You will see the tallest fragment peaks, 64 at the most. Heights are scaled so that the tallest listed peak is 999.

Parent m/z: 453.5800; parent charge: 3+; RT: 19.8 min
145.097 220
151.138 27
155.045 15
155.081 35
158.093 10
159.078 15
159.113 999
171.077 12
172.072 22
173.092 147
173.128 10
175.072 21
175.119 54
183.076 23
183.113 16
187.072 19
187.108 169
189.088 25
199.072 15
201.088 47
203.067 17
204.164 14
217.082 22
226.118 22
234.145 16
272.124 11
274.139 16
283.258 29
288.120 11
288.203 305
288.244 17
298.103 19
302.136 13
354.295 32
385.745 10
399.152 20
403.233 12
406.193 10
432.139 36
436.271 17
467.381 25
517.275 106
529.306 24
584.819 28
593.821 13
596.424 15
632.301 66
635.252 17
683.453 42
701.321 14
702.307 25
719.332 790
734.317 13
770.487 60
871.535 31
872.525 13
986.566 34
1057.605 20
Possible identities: {"TAEADTSSELAK[Label:2H(4)]K[Label:2H(4)]": "near certain, 99%"}
Modified residues: a SILAC label on K12 and a SILAC label on K13; Theoretical neutral mass: 1357.7177 Da; Share of listed intensity explained: 22%; Bond coverage: 11 of 12; Protein match: Histone-lysine N-methyltransferase SETD2 (SETD2, Q9BYW2); Protein positions: 2457-2469; Neutral mass: 1357.718 Da
Annotated peaks: 145.097 [a2], 173.092 [b2], 770.487 [y7], 683.453 [y6], 155.081 [b2-H2O], 986.566 [y9], 354.295 [y3], 871.535 [y8], 283.258 [y2], 584.819 [y11-H2O++], 151.138 [y1], 467.381 [y4], 529.306 [y10++], 1057.605 [y10], 436.271 [y8++], 274.139 [a3], 596.424 [y5], 593.821 [y11++], 302.136 [b3], 272.124 [int(AEA)], 288.120 [int(ADT)], 385.745 [y7++]

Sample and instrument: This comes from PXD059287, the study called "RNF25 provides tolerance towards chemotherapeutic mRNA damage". Species sampled: Homo sapiens. The sample: strain: HAP1; material: cells; dose: 5 µM; time: 4 hours; extract: diGly (ubiquitin remnant) peptide enrichment. The protease used was trypsin. Instrument: Q Exactive Plus, HCD.